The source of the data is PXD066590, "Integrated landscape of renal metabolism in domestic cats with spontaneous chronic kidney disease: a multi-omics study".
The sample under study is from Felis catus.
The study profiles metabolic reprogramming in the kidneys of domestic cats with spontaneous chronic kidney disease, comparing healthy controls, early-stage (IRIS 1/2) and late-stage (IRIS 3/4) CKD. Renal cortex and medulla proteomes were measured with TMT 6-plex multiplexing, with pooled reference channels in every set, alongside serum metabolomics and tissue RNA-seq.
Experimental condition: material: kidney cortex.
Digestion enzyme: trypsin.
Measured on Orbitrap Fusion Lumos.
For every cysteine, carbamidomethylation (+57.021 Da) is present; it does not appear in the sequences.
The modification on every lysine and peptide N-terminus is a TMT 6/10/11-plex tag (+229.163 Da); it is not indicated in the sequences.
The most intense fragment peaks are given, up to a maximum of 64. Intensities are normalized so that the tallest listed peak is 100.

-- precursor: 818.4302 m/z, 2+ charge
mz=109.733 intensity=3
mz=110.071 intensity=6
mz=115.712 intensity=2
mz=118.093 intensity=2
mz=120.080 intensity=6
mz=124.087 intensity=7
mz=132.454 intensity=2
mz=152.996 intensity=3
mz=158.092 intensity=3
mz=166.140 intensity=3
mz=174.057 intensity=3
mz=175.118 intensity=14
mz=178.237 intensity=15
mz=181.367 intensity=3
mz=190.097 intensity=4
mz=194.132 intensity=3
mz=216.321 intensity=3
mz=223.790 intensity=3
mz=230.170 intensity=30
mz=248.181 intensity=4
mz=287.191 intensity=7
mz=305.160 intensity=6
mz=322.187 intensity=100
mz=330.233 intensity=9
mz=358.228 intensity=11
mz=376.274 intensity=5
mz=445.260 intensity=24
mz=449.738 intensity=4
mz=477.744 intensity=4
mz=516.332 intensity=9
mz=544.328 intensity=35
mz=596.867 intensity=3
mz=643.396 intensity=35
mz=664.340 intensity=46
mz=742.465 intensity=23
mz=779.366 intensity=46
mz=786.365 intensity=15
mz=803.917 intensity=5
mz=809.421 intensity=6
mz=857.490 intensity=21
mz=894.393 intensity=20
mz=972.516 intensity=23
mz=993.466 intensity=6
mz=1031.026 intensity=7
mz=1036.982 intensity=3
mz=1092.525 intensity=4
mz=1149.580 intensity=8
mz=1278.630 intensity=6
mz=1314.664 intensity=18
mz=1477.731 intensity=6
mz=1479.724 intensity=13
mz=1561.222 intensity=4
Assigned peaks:
322.187,y2
664.340,y6
779.366,y7
643.396,b5
544.328,b4
230.170,intact tag
445.260,b3
742.465,b6
972.516,b8
857.490,b7
894.393,y8
1314.664,b12
175.118,y1
358.228,b2
330.233,a2
516.332,a4
287.191,b1
305.160,y2-NH3
1278.630,y12
993.466,y9
120.080,immonium F
809.421,precursor-H2O++
1092.525,y10
158.092,y1-NH3
Shortlist:
- GASVVVN[Deamidated]DLGGDFR (firm, 99%)
Mods: deamidation on N7
Molecular formula: C68[13C]4H115N18[15N]O24
Calculated mass: 1634.8467 Da
Precursor mass error: -0.5 ppm
Bond coverage: 10 of 13
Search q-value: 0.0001
Organism: Felis catus
Precursor neutral mass: 1634.846 Da
Order taken from the database: L9-D12